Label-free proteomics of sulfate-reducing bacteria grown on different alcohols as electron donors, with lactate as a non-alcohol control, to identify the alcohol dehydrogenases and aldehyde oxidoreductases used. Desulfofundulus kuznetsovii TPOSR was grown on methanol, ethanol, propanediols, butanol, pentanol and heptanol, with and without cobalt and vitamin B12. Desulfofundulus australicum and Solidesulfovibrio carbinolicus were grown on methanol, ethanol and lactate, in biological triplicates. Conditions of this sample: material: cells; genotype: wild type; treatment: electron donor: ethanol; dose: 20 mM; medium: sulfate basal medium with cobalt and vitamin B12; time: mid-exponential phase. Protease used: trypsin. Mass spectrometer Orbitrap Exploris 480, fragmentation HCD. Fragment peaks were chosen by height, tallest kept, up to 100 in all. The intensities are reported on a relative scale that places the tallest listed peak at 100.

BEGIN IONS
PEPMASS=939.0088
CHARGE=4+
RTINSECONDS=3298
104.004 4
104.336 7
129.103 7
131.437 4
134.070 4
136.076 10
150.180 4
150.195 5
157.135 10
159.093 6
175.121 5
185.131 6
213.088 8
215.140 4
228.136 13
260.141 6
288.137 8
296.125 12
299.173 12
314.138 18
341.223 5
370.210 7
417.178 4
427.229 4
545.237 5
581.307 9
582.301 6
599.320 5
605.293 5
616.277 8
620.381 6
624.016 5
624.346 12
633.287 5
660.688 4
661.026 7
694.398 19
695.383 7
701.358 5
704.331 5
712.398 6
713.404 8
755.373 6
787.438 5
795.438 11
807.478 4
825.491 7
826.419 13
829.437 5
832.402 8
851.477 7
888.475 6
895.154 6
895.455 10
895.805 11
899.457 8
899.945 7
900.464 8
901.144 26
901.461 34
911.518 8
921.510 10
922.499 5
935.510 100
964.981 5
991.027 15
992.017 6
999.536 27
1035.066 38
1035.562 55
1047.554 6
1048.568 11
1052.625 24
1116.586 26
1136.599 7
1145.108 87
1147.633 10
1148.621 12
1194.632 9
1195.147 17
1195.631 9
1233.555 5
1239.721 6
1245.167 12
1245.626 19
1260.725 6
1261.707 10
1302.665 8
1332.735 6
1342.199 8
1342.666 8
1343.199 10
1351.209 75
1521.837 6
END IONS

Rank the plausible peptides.
AINAGATILNIPDTVGYAQPAEFADLIRHLMTTVR (prob. 99%)

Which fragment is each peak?
y1	175.12
y10	1239.72
y10 2+	620.38
y12 2+	713.40
y14 2+	851.48
y16 2+	935.51
y16 3+	624.02
y17 2+	999.54
y18 2+	1035.07
y19 2+	1116.59
y20 2+	1145.11
y21 2+	1194.63
y22 2+	1245.17
y23 2+	1302.67
y24 2+	1351.21
y24 3+	901.14
b2	185.13
b3	299.17
b4	370.21
b5	427.23
b7	599.32
b8	712.40
b9	825.49
b11	1052.63
b16	1521.84
y17-NH3 2+	991.03
y20-NH3 2+	1136.60
y24-H2O 2+	1342.20
y24-NH3 2+	1342.67
b7-H2O	581.31
b7-NH3	582.30
b8-H2O	694.40
b8-NH3	695.38
b9-H2O	807.48
b10-H2O	921.51
b10-NH3	922.50
a2	157.14
int. PD	213.09
int. TI	215.14
int. IN	228.14
int. PDT-H2O	296.13
int. PDT	314.14
int. ILN	341.22
imm Y	136.08
y18 2+ isotope	1035.56